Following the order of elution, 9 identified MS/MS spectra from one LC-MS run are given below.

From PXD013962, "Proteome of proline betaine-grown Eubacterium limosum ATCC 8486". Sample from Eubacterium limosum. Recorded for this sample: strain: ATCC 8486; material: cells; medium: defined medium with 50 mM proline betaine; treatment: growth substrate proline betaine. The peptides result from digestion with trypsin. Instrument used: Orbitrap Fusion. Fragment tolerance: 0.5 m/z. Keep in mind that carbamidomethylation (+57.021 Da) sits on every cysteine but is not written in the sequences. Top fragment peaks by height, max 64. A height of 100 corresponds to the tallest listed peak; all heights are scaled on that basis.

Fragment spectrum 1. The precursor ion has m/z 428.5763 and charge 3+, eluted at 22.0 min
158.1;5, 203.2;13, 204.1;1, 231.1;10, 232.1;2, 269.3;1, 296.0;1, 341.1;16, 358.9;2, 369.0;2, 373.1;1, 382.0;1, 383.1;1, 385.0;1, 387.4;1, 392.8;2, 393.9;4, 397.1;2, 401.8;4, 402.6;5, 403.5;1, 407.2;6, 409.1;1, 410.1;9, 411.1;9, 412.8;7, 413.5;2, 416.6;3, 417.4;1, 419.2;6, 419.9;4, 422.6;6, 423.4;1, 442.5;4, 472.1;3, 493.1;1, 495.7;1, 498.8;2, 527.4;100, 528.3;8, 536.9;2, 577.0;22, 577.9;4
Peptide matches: {"MVGIVVVSHSQK": 0.90}
Protein match: phosphoenolpyruvate--glycerone phosphotransferase (dhaM, A0A0U3FW06)
Neutral mass: 1282.707 Da
Residues the ladder does not order: V6-K12
Assigned peaks:
158.1;5 <?>, 203.2;13 <a2>, 204.1;1 <?>, 231.1;10 <b2>, 232.1;2 <?>, 269.3;1 <?>, 296.0;1 <?>, 341.1;16 <?>, 358.9;2 <?>, 369.0;2 <?>, 373.1;1 <?>, 382.0;1 <?>, 383.1;1 <?>, 385.0;1 <?>, 387.4;1 <?>, 392.8;2 <y7(2+)>, 393.9;4 <?>, 397.1;2 <?>, 401.8;4 <?>, 402.6;5 <?>, 403.5;1 <?>, 407.2;6 <?>, 409.1;1 <?>, 410.1;9 <?>, 411.1;9 <?>, 412.8;7 <?>, 413.5;2 <?>, 416.6;3 <?>, 417.4;1 <?>, 419.2;6 <?>, 419.9;4 <?>, 422.6;6 <?>, 423.4;1 <?>, 442.5;4 <y8(2+)>, 472.1;3 <?>, 493.1;1 <?>, 495.7;1 <?>, 498.8;2 <y9(2+)>, 527.4;100 <y10(2+)>, 528.3;8 <?>, 536.9;2 <?>, 577.0;22 <y11(2+)>, 577.9;4 <?>

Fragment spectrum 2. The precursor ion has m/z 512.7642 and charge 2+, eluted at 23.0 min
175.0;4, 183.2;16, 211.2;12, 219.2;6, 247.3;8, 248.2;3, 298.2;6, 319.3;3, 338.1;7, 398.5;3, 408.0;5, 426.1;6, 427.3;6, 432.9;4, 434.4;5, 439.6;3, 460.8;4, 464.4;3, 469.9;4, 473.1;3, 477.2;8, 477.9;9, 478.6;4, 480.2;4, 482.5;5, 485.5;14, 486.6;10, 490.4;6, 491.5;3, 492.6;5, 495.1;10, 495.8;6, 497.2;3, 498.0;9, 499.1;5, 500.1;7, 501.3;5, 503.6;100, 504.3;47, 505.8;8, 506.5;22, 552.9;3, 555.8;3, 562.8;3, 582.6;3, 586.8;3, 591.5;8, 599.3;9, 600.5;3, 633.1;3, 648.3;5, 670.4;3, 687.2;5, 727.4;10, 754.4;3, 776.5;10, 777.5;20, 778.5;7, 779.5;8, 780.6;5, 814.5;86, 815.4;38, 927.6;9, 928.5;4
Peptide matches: {"PLSQNFYR": 0.99}
Neutral mass: 1023.514 Da
Residues the ladder does not order: F6-R8
Assigned peaks:
175.0;4 <?>, 183.2;16 <a2>, 211.2;12 <b2>, 219.2;6 <?>, 247.3;8 <?>, 248.2;3 <?>, 298.2;6 <b3>, 319.3;3 <?>, 338.1;7 <?>, 398.5;3 <?>, 408.0;5 <?>, 426.1;6 <?>, 427.3;6 <?>, 432.9;4 <?>, 434.4;5 <?>, 439.6;3 <?>, 460.8;4 <?>, 464.4;3 <?>, 469.9;4 <?>, 473.1;3 <?>, 477.2;8 <?>, 477.9;9 <?>, 478.6;4 <?>, 480.2;4 <?>, 482.5;5 <?>, 485.5;14 <y3>, 486.6;10 <?>, 490.4;6 <?>, 491.5;3 <?>, 492.6;5 <?>, 495.1;10 <?>, 495.8;6 <?>, 497.2;3 <?>, 498.0;9 <?>, 499.1;5 <?>, 500.1;7 <?>, 501.3;5 <?>, 503.6;100 <p-H2O(2+)>, 504.3;47 <?>, 505.8;8 <?>, 506.5;22 <?>, 552.9;3 <?>, 555.8;3 <?>, 562.8;3 <?>, 582.6;3 <?>, 586.8;3 <?>, 591.5;8 <?>, 599.3;9 <y4>, 600.5;3 <?>, 633.1;3 <?>, 648.3;5 <?>, 670.4;3 <b6-NH3>, 687.2;5 <?>, 727.4;10 <y5>, 754.4;3 <?>, 776.5;10 <?>, 777.5;20 <?>, 778.5;7 <?>, 779.5;8 <?>, 780.6;5 <?>, 814.5;86 <y6>, 815.4;38 <y6+i>, 927.6;9 <y7>, 928.5;4 <y7+i>

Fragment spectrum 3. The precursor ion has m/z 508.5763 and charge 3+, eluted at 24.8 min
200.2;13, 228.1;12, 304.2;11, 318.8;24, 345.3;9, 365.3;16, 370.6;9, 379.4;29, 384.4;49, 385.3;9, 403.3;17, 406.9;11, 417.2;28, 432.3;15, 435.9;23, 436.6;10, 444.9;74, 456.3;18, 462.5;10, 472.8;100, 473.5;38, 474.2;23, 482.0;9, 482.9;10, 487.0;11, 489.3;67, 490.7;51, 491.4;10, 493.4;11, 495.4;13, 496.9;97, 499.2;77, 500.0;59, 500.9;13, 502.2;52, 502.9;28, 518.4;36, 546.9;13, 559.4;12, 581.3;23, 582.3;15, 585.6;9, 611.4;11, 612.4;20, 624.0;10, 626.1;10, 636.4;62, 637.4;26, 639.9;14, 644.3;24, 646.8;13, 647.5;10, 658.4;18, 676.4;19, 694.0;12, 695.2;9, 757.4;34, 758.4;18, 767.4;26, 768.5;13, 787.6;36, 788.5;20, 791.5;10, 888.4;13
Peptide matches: {"ERNDEIMFGADVK": 0.99}
Neutral mass: 1522.707 Da
Residues the ladder does not order: E1-E5, A10-D11, V12-K13
Assigned peaks:
200.2;13 <?>, 228.1;12 <?>, 304.2;11 <?>, 318.8;24 <y6(2+)>, 345.3;9 <?>, 365.3;16 <?>, 370.6;9 <?>, 379.4;29 <b6(2+)>, 384.4;49 <y7(2+)>, 385.3;9 <?>, 403.3;17 <?>, 406.9;11 <?>, 417.2;28 <?>, 432.3;15 <y4>, 435.9;23 <b7-H2O(2+)>, 436.6;10 <?>, 444.9;74 <b7(2+)>, 456.3;18 <?>, 462.5;10 <?>, 472.8;100 <?>, 473.5;38 <?>, 474.2;23 <?>, 482.0;9 <?>, 482.9;10 <?>, 487.0;11 <?>, 489.3;67 <y5>, 490.7;51 <?>, 491.4;10 <?>, 493.4;11 <?>, 495.4;13 <?>, 496.9;97 <?>, 499.2;77 <?>, 500.0;59 <?>, 500.9;13 <?>, 502.2;52 <?>, 502.9;28 <p-H2O(3+)>, 518.4;36 <b8(2+)>, 546.9;13 <b9(2+)>, 559.4;12 <?>, 581.3;23 <?>, 582.3;15 <?>, 585.6;9 <?>, 611.4;11 <?>, 612.4;20 <?>, 624.0;10 <?>, 626.1;10 <?>, 636.4;62 <y6>, 637.4;26 <y6+i>, 639.9;14 <b11(2+)>, 644.3;24 <b5>, 646.8;13 <?>, 647.5;10 <?>, 658.4;18 <?>, 676.4;19 <?>, 694.0;12 <?>, 695.2;9 <?>, 757.4;34 <b6>, 758.4;18 <b6+i>, 767.4;26 <y7>, 768.5;13 <y7+i>, 787.6;36 <?>, 788.5;20 <?>, 791.5;10 <?>, 888.4;13 <b7>

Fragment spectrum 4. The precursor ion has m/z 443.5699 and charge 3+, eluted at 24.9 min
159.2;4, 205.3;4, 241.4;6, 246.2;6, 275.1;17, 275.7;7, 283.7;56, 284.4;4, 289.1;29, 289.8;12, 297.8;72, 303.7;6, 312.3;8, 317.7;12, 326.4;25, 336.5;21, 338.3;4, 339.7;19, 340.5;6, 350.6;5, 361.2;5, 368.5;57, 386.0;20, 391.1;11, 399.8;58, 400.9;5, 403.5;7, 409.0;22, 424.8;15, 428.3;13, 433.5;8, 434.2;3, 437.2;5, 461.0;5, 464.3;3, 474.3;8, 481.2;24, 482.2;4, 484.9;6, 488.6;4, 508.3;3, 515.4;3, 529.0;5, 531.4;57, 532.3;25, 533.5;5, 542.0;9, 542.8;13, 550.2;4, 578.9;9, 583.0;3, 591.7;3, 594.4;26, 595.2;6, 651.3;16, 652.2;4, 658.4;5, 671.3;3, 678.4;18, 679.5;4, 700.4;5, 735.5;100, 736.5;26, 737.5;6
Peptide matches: {"GHSQAIGFGLDVK": 0.99}
Neutral mass: 1327.688 Da
Residues the ladder does not order: G1-A5, V12-K13
Assigned peaks:
159.2;4 <?>, 205.3;4 <?>, 241.4;6 <?>, 246.2;6 <y2>, 275.1;17 <?>, 275.7;7 <?>, 283.7;56 <?>, 284.4;4 <?>, 289.1;29 <?>, 289.8;12 <?>, 297.8;72 <b6(2+)>, 303.7;6 <?>, 312.3;8 <?>, 317.7;12 <?>, 326.4;25 <b7(2+)>, 336.5;21 <?>, 338.3;4 <?>, 339.7;19 <y6(2+)>, 340.5;6 <?>, 350.6;5 <?>, 361.2;5 <y3>, 368.5;57 <y7(2+)>, 386.0;20 <?>, 391.1;11 <?>, 399.8;58 <b8(2+)>, 400.9;5 <?>, 403.5;7 <?>, 409.0;22 <?>, 424.8;15 <y8(2+) or y12(3+)>, 428.3;13 <b9(2+)>, 433.5;8 <?>, 434.2;3 <?>, 437.2;5 <?>, 461.0;5 <?>, 464.3;3 <b5-NH3>, 474.3;8 <y4>, 481.2;24 <b5>, 482.2;4 <b5+i>, 484.9;6 <b10(2+)>, 488.6;4 <?>, 508.3;3 <?>, 515.4;3 <?>, 529.0;5 <?>, 531.4;57 <y5>, 532.3;25 <y5+i>, 533.5;5 <?>, 542.0;9 <?>, 542.8;13 <?>, 550.2;4 <?>, 578.9;9 <?>, 583.0;3 <?>, 591.7;3 <?>, 594.4;26 <b6>, 595.2;6 <?>, 651.3;16 <b7>, 652.2;4 <b7+i>, 658.4;5 <?>, 671.3;3 <?>, 678.4;18 <y6>, 679.5;4 <y6+i>, 700.4;5 <?>, 735.5;100 <y7>, 736.5;26 <y7+i>, 737.5;6 <?>

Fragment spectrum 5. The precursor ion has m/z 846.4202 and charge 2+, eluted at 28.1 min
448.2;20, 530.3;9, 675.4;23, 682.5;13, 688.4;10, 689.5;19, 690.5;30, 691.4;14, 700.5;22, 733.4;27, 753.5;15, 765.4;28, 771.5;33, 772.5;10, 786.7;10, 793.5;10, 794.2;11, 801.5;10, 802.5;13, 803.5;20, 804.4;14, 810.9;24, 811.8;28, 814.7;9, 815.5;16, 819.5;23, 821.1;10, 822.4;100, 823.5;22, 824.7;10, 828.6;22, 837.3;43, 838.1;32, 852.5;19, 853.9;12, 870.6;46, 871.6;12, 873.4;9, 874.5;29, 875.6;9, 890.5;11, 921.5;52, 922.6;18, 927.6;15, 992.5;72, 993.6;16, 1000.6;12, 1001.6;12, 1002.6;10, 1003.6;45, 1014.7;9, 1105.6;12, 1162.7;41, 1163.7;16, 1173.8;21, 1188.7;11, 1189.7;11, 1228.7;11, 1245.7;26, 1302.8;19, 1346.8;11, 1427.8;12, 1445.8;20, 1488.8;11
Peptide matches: {"VTDTLGLAVGDTTEDGK": 0.99}
Neutral mass: 1690.826 Da
Residues the ladder does not order: V1-L5, D11-T13, E14-D15, G16-K17
Assigned peaks:
448.2;20 <y4>, 530.3;9 <b5>, 675.4;23 <?>, 682.5;13 <b7-H2O>, 688.4;10 <?>, 689.5;19 <?>, 690.5;30 <?>, 691.4;14 <?>, 700.5;22 <b7>, 733.4;27 <?>, 753.5;15 <b8-H2O>, 765.4;28 <y7>, 771.5;33 <b8>, 772.5;10 <b8+i>, 786.7;10 <?>, 793.5;10 <?>, 794.2;11 <?>, 801.5;10 <?>, 802.5;13 <?>, 803.5;20 <?>, 804.4;14 <?>, 810.9;24 <?>, 811.8;28 <?>, 814.7;9 <?>, 815.5;16 <?>, 819.5;23 <?>, 821.1;10 <?>, 822.4;100 <y8>, 823.5;22 <y8+i>, 824.7;10 <?>, 828.6;22 <?>, 837.3;43 <p-H2O(2+)>, 838.1;32 <?>, 852.5;19 <b9-H2O>, 853.9;12 <?>, 870.6;46 <b9>, 871.6;12 <b9+i>, 873.4;9 <?>, 874.5;29 <?>, 875.6;9 <?>, 890.5;11 <?>, 921.5;52 <y9>, 922.6;18 <y9+i>, 927.6;15 <b10>, 992.5;72 <y10>, 993.6;16 <y10+i>, 1000.6;12 <?>, 1001.6;12 <?>, 1002.6;10 <?>, 1003.6;45 <?>, 1014.7;9 <?>, 1105.6;12 <y11>, 1162.7;41 <y12>, 1163.7;16 <y12+i>, 1173.8;21 <?>, 1188.7;11 <?>, 1189.7;11 <?>, 1228.7;11 <?>, 1245.7;26 <?>, 1302.8;19 <?>, 1346.8;11 <?>, 1427.8;12 <?>, 1445.8;20 <?>, 1488.8;11 <b15>

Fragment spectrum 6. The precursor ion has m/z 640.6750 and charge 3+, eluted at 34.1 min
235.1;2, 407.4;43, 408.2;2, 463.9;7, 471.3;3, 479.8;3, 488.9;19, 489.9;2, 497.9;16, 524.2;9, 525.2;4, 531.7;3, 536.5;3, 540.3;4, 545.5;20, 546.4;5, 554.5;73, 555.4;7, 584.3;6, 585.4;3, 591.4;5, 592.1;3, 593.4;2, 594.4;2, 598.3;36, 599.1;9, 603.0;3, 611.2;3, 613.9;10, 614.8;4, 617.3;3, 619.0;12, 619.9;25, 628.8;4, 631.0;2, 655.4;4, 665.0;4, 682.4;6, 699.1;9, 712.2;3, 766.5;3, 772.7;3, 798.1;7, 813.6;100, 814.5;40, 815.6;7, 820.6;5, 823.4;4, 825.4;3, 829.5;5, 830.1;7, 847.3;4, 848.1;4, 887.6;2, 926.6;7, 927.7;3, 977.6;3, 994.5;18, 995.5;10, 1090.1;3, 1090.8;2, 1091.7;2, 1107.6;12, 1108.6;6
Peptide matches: {"VYNFSAGPSALPVEVLEK": 0.99}
Protein match: Phosphoserine aminotransferase (serC, A0AAC9W1M2)
Neutral mass: 1919.003 Da
Residues the ladder does not order: V1-Y2, N3-F4, S5-A6, P8-A10, P12-V13, E14-V15, L16-E17
Assigned peaks:
235.1;2 <?>, 407.4;43 <y7(2+)>, 408.2;2 <?>, 463.9;7 <?>, 471.3;3 <y4-NH3>, 479.8;3 <?>, 488.9;19 <b10-H2O(2+)>, 489.9;2 <?>, 497.9;16 <b10(2+)>, 524.2;9 <b4>, 525.2;4 <b4+i>, 531.7;3 <?>, 536.5;3 <?>, 540.3;4 <?>, 545.5;20 <b11-H2O(2+)>, 546.4;5 <?>, 554.5;73 <b11(2+)>, 555.4;7 <?>, 584.3;6 <?>, 585.4;3 <?>, 591.4;5 <y11(2+)>, 592.1;3 <?>, 593.4;2 <?>, 594.4;2 <?>, 598.3;36 <?>, 599.1;9 <?>, 603.0;3 <?>, 611.2;3 <?>, 613.9;10 <?>, 614.8;4 <?>, 617.3;3 <y5>, 619.0;12 <?>, 619.9;25 <y12(2+)>, 628.8;4 <?>, 631.0;2 <?>, 655.4;4 <?>, 665.0;4 <?>, 682.4;6 <b6>, 699.1;9 <y14(2+)>, 712.2;3 <?>, 766.5;3 <b15(2+)>, 772.7;3 <?>, 798.1;7 <?>, 813.6;100 <y7>, 814.5;40 <y7+i>, 815.6;7 <?>, 820.6;5 <?>, 823.4;4 <?>, 825.4;3 <?>, 829.5;5 <y16(2+)>, 830.1;7 <?>, 847.3;4 <?>, 848.1;4 <?>, 887.6;2 <b17(2+)>, 926.6;7 <y8>, 927.7;3 <y8+i>, 977.6;3 <?>, 994.5;18 <b10>, 995.5;10 <b10+i>, 1090.1;3 <?>, 1090.8;2 <?>, 1091.7;2 <?>, 1107.6;12 <b11>, 1108.6;6 <b11+i>

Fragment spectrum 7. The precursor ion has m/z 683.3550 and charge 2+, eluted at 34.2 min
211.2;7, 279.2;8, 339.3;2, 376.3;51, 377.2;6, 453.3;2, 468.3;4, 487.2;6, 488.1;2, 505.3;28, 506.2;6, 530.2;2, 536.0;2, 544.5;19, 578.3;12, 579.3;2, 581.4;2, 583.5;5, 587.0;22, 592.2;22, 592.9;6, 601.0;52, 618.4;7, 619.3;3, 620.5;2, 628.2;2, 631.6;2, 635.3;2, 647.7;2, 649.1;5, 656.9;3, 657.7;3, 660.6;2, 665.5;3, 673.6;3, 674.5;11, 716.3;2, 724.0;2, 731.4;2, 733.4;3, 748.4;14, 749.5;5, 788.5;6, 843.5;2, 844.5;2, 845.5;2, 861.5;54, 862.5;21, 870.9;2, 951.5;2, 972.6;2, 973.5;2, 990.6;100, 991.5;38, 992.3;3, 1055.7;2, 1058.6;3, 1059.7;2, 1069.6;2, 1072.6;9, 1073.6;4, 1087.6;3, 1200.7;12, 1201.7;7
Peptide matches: {"KDGNYGLIEPIF": 0.99}
Protein match: Ribosome hibernation promoting factor (hpf, A0A0U3FI06)
Neutral mass: 1364.695 Da
Residues the ladder does not order: K1-N4
Assigned peaks:
211.2;7 <?>, 279.2;8 <y2>, 339.3;2 <?>, 376.3;51 <y3>, 377.2;6 <y3+i>, 453.3;2 <?>, 468.3;4 <?>, 487.2;6 <?>, 488.1;2 <?>, 505.3;28 <y4>, 506.2;6 <y4+i>, 530.2;2 <?>, 536.0;2 <?>, 544.5;19 <b10(2+)>, 578.3;12 <b5>, 579.3;2 <b5+i>, 581.4;2 <?>, 583.5;5 <?>, 587.0;22 <?>, 592.2;22 <?>, 592.9;6 <?>, 601.0;52 <b11(2+)>, 618.4;7 <y5>, 619.3;3 <y5+i>, 620.5;2 <?>, 628.2;2 <?>, 631.6;2 <?>, 635.3;2 <b6>, 647.7;2 <?>, 649.1;5 <?>, 656.9;3 <?>, 657.7;3 <?>, 660.6;2 <?>, 665.5;3 <?>, 673.6;3 <?>, 674.5;11 <p-H2O(2+)>, 716.3;2 <?>, 724.0;2 <?>, 731.4;2 <?>, 733.4;3 <?>, 748.4;14 <b7>, 749.5;5 <b7+i>, 788.5;6 <y7>, 843.5;2 <?>, 844.5;2 <b8-NH3>, 845.5;2 <?>, 861.5;54 <b8>, 862.5;21 <b8+i>, 870.9;2 <?>, 951.5;2 <y8>, 972.6;2 <?>, 973.5;2 <b9-NH3>, 990.6;100 <b9>, 991.5;38 <b9+i>, 992.3;3 <?>, 1055.7;2 <?>, 1058.6;3 <?>, 1059.7;2 <?>, 1069.6;2 <b10-H2O>, 1072.6;9 <?>, 1073.6;4 <?>, 1087.6;3 <b10>, 1200.7;12 <b11>, 1201.7;7 <b11+i>

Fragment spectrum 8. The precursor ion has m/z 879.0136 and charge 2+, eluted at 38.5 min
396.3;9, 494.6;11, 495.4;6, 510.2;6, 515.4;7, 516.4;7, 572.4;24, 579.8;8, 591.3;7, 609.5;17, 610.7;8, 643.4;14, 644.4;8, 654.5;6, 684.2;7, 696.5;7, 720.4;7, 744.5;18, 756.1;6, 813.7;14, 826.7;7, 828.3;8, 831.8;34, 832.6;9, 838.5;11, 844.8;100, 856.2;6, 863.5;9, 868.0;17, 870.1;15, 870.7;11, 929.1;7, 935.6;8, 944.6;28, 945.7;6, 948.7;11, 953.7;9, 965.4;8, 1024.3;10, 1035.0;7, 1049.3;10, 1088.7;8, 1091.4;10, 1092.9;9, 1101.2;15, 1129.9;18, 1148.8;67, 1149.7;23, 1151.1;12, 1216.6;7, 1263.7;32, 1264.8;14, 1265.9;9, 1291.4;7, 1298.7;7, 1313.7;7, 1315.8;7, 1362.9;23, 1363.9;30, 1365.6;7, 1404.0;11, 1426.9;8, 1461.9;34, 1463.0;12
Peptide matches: {"VPVVVDGFISTAGALIAK": 0.99}
Neutral mass: 1756.013 Da
Residues the ladder does not order: V1-V3, G7-F8, I16-K18
Assigned peaks:
396.3;9 <?>, 494.6;11 <?>, 495.4;6 <?>, 510.2;6 <?>, 515.4;7 <y5>, 516.4;7 <?>, 572.4;24 <y6>, 579.8;8 <?>, 591.3;7 <b6-H2O>, 609.5;17 <b6>, 610.7;8 <?>, 643.4;14 <y7>, 644.4;8 <?>, 654.5;6 <?>, 684.2;7 <?>, 696.5;7 <?>, 720.4;7 <?>, 744.5;18 <y8>, 756.1;6 <?>, 813.7;14 <?>, 826.7;7 <?>, 828.3;8 <?>, 831.8;34 <y9>, 832.6;9 <y9+i>, 838.5;11 <?>, 844.8;100 <?>, 856.2;6 <?>, 863.5;9 <?>, 868.0;17 <?>, 870.1;15 <p-H2O(2+)>, 870.7;11 <?>, 929.1;7 <?>, 935.6;8 <?>, 944.6;28 <y10>, 945.7;6 <y10+i>, 948.7;11 <?>, 953.7;9 <?>, 965.4;8 <?>, 1024.3;10 <?>, 1035.0;7 <?>, 1049.3;10 <?>, 1088.7;8 <?>, 1091.4;10 <?>, 1092.9;9 <?>, 1101.2;15 <?>, 1129.9;18 <?>, 1148.8;67 <y12>, 1149.7;23 <y12+i>, 1151.1;12 <?>, 1216.6;7 <?>, 1263.7;32 <y13>, 1264.8;14 <y13+i>, 1265.9;9 <?>, 1291.4;7 <?>, 1298.7;7 <?>, 1313.7;7 <b14>, 1315.8;7 <?>, 1362.9;23 <y14>, 1363.9;30 <?>, 1365.6;7 <?>, 1404.0;11 <?>, 1426.9;8 <b15>, 1461.9;34 <y15>, 1463.0;12 <y15+i>

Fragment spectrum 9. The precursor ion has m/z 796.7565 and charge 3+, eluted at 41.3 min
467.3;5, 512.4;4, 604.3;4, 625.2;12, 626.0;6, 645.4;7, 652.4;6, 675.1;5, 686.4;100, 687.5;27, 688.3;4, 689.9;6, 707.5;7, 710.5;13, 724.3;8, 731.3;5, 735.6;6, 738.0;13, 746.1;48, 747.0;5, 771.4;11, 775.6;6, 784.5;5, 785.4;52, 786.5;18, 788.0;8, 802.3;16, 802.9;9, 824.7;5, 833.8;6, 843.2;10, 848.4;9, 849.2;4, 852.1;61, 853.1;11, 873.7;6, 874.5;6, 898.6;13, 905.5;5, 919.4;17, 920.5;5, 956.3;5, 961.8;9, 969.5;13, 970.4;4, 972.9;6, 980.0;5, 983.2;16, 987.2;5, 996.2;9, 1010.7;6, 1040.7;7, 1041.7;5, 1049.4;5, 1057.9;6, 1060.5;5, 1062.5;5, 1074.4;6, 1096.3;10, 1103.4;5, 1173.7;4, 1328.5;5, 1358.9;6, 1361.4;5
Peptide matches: {"EETAVIYITEQAAALVPEAIEK": 0.90}
Protein match: V-type ATP synthase subunit F (B2M23_17665, A0AAC9QXC4)
Neutral mass: 2387.248 Da
Residues the ladder does not order: E1-I6, Y7-I8, T9-A12, P17-K22
Assigned peaks:
467.3;5 <?>, 512.4;4 <?>, 604.3;4 <?>, 625.2;12 <?>, 626.0;6 <?>, 645.4;7 <?>, 652.4;6 <?>, 675.1;5 <?>, 686.4;100 <y6>, 687.5;27 <y6+i>, 688.3;4 <?>, 689.9;6 <?>, 707.5;7 <?>, 710.5;13 <b13(2+)>, 724.3;8 <?>, 731.3;5 <?>, 735.6;6 <y14(2+)>, 738.0;13 <?>, 746.1;48 <b14(2+)>, 747.0;5 <?>, 771.4;11 <?>, 775.6;6 <?>, 784.5;5 <?>, 785.4;52 <y7>, 786.5;18 <y7+i>, 788.0;8 <?>, 802.3;16 <b15(2+)>, 802.9;9 <?>, 824.7;5 <?>, 833.8;6 <?>, 843.2;10 <b16-H2O(2+)>, 848.4;9 <?>, 849.2;4 <?>, 852.1;61 <b16(2+)>, 853.1;11 <?>, 873.7;6 <y16(2+)>, 874.5;6 <?>, 898.6;13 <y8>, 905.5;5 <?>, 919.4;17 <b8>, 920.5;5 <b8+i>, 956.3;5 <?>, 961.8;9 <?>, 969.5;13 <y9>, 970.4;4 <y9+i>, 972.9;6 <?>, 980.0;5 <?>, 983.2;16 <?>, 987.2;5 <?>, 996.2;9 <?>, 1010.7;6 <?>, 1040.7;7 <y10>, 1041.7;5 <y10+i>, 1049.4;5 <?>, 1057.9;6 <?>, 1060.5;5 <?>, 1062.5;5 <?>, 1074.4;6 <?>, 1096.3;10 <?>, 1103.4;5 <?>, 1173.7;4 <?>, 1328.5;5 <?>, 1358.9;6 <?>, 1361.4;5 <?>